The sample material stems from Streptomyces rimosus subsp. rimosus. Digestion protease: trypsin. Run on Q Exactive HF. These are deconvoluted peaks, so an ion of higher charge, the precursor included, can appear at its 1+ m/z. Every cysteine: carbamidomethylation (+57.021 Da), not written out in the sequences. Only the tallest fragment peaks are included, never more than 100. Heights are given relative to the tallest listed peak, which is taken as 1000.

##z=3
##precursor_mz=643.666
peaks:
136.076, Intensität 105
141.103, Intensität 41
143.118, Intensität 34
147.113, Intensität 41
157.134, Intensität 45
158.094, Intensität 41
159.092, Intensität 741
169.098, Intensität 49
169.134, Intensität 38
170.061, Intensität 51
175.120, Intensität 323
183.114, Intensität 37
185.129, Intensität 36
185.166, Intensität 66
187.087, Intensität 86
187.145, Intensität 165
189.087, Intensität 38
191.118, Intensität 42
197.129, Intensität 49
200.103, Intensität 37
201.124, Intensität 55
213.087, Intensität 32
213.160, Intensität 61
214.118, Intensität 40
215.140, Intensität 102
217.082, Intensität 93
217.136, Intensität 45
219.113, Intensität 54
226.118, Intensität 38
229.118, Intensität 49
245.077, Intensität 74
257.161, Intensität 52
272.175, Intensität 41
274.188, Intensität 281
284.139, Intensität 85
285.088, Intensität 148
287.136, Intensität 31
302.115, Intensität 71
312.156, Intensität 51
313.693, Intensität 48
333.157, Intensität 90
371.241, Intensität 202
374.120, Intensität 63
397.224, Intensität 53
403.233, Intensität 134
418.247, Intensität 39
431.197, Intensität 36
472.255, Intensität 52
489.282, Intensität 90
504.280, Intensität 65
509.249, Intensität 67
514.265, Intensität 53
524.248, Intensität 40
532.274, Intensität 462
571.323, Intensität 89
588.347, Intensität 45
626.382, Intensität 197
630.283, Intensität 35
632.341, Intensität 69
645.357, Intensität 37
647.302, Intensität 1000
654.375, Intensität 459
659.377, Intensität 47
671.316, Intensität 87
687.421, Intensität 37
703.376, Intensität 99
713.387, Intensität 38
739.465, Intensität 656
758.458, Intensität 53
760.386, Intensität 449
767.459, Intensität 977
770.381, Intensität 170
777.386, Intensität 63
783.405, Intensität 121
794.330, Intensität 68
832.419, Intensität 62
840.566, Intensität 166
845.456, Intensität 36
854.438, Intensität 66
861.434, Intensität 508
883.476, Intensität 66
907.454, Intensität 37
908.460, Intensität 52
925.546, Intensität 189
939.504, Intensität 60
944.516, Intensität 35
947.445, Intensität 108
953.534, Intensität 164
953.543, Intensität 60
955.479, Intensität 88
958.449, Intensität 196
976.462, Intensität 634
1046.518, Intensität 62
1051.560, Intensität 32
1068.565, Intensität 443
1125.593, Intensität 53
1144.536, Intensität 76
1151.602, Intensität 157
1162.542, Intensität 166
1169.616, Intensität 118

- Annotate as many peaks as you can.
  y1-NH3 = 158.09, immonium W = 159.09, y1 = 175.12, a2 = 187.15, int. DT-CO = 189.09, b2-H2O = 197.13, int. LD-CO = 201.12, b2 = 215.14, int. DT = 217.08, int. LD = 229.12, int. DE = 245.08, y2-NH3 = 257.16, y2 = 274.19, int. PW = 284.14, int. WD = 302.12, b3 = 371.24, int. DEE = 374.12, int. PWL = 397.22, y3 = 403.23, y4-H2O = 514.27, y4 = 532.27, a5 = 626.38, y5 = 647.30, b5 = 654.38, a6 = 739.47, y6 = 760.39, b6 = 767.46, y7 = 861.43, y14²⁺ = 908.46, a7 = 925.55, b7 = 953.53, y8-H2O = 958.45, y8 = 976.46, b8 = 1068.57, y9-H2O = 1144.54, b9-H2O = 1151.60, y9 = 1162.54, b9 = 1169.62

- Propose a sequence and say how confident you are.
  LTRPWLWDTLDEEVR [very strong, 99%]

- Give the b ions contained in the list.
  b2, b3, b5, b6, b7, b8 and b9.